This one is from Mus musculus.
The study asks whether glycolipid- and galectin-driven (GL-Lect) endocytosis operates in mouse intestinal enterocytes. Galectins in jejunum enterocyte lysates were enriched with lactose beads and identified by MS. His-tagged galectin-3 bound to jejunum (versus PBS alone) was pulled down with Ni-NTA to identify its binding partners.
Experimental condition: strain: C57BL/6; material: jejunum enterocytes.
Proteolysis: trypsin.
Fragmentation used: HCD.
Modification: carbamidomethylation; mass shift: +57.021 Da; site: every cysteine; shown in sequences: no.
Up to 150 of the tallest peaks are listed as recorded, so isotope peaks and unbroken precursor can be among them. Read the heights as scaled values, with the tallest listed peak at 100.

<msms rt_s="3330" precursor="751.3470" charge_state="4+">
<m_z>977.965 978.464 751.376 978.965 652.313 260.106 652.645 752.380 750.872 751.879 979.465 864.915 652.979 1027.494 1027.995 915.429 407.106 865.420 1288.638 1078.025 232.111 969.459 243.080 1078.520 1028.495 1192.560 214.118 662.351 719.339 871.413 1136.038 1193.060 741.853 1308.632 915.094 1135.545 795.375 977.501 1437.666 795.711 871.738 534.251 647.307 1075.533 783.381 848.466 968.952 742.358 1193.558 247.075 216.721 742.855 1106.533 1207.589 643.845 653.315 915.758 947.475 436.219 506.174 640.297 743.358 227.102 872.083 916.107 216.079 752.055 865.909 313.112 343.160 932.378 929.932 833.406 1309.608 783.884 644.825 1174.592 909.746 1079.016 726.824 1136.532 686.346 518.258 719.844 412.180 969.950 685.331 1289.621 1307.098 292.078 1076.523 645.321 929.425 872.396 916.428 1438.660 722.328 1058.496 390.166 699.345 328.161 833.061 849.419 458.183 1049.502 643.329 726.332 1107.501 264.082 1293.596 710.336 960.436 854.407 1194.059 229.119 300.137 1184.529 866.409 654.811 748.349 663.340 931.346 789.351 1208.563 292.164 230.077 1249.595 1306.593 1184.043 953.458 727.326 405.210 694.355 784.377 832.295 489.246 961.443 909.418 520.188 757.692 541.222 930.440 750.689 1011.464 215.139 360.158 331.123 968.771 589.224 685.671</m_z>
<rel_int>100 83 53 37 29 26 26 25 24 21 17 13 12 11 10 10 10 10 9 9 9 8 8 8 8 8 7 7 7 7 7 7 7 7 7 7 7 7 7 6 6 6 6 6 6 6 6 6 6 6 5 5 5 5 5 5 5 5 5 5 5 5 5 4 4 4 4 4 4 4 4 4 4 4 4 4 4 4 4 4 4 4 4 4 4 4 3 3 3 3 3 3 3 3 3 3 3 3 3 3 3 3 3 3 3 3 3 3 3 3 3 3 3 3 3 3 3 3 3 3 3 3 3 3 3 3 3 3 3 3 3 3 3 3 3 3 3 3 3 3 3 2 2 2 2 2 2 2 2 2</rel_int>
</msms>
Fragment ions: {"405.210": "y3 +TER", "534.251": "y4 +E", "662.351": "y5 +K", "977.501": "y8 +ESV", "489.246": "y8^2+", "1106.533": "y9 +E", "1207.589": "y10 +T", "1308.632": "y11 +T", "654.811": "y11^2+", "1437.666": "y12 +E", "719.339": "y12^2+", "783.381": "y13^2+ +K", "864.915": "y14^2+ +Y", "929.425": "y15^2+ +E", "977.965": "y16^2+ +P", "652.313": "y16^3+", "1027.494": "y17^2+ +V", "685.331": "y17^3+", "1078.025": "y18^2+ +T", "1135.545": "y19^2+ +D", "1192.560": "y20^2+ +N", "795.375": "y20^3+", "833.061": "y21^3+ +L", "1306.593": "y22^2+ +D", "871.413": "y22^3+", "915.094": "y23^3+ +M", "260.106": "b2 +VC", "506.174": "b4 +MD", "710.336": "y12-H2O^2+", "968.952": "y16-H2O^2+", "969.459": "y16-NH3^2+", "1184.043": "y20-NH3^2+", "931.346": "b8-H2O", "232.111": "a2", "227.102": "internal PE", "229.119": "internal DL", "230.077": "internal ND", "247.075": "internal MD", "264.082": "internal CM-CO", "292.078": "internal CM", "292.164": "internal YK", "313.112": "internal NDT-H2O", "331.123": "internal NDT", "343.160": "internal DLN", "360.158": "internal MDL", "390.166": "internal PEY", "407.106": "internal CMD", "518.258": "internal PEYK", "520.188": "internal CMDL", "647.307": "internal PEYKE", "748.349": "internal PEYKET", "652.645": "y16^3+ 13C", "652.979": "y16^3+ 13C2", "653.315": "y16^3+ 13C3", "685.671": "y17^3+ 13C", "719.844": "y12^2+ 13C", "783.884": "y13^2+ 13C", "795.711": "y20^3+ 13C", "865.420": "y14^2+ 13C", "915.429": "y23^3+ 13C", "915.758": "y23^3+ 13C2", "929.932": "y15^2+ 13C", "930.440": "y15^2+ 13C2", "978.464": "y16^2+ 13C", "978.965": "y16^2+ 13C2", "979.465": "y16^2+ 13C3", "1027.995": "y17^2+ 13C", "1028.495": "y17^2+ 13C2", "1078.520": "y18^2+ 13C", "1079.016": "y18^2+ 13C2", "1136.038": "y19^2+ 13C", "1136.532": "y19^2+ 13C2", "1193.060": "y20^2+ 13C", "1193.558": "y20^2+ 13C2", "1194.059": "y20^2+ 13C3", "1307.098": "y22^2+ 13C", "1438.660": "y12 13C"}
Match: VCMDLNDTVPEYKETTEESVKETER - 0.99
Modified residues: only the fixed ones
Error: +1.9 ppm
Bond coverage: 19 of 24
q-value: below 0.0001
Neutral mass: 3001.359 Da
Stretches of unproven order: V1-C2, E18-V20, T23-R25